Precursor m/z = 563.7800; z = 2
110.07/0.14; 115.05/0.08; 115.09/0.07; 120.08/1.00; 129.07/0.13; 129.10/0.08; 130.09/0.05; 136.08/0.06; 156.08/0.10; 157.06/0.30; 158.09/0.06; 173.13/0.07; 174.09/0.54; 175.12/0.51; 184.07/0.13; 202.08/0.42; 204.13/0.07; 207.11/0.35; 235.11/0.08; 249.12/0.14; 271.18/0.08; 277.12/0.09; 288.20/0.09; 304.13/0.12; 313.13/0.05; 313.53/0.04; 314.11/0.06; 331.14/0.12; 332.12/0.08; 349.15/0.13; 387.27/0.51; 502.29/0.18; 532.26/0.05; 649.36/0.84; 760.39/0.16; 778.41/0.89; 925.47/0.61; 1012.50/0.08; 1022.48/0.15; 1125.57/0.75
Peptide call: NSFEFDVIR [high]
Chemical formula: C51H75N13O16
Monoisotopic mass: 1125.5455 Da
Bonds covered: 7 of 8
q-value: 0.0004
Order taken from the database: N1-S2
Labelled peaks: 120.08 (Imm-F) | 158.09 (y1-17) | 174.09 (a2) | 175.12 (y1) | 184.07 (b2-18) | 202.08 (b2) | 207.11 (SF-28 internal) | 235.11 (SF internal) | 249.12 (FE-28 internal) | 271.18 (y2-17) | 277.12 (FE internal) | 288.20 (y2) | 331.14 (b3-18) | 332.12 (b3-17) | 349.15 (b3) | 387.27 (y3) | 502.29 (y4) | 649.36 (y5) | 760.39 (y6-18) | 778.41 (y6) | 925.47 (y7)

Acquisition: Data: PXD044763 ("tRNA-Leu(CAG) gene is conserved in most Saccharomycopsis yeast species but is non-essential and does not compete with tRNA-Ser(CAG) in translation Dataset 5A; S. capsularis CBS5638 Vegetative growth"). Organism: Saccharomycopsis capsularis. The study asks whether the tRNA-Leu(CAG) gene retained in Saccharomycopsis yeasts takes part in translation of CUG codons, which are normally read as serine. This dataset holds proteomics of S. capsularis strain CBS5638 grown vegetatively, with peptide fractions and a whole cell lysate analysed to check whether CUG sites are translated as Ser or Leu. Sample conditions: strain: CBS5638; material: cells; time: 3 days (vegetative growth); medium: YPD agar. Proteolytic enzyme: trypsin. Spectrometer: Q Exactive. Charge deconvolution was applied to those fragments whose charge was readable.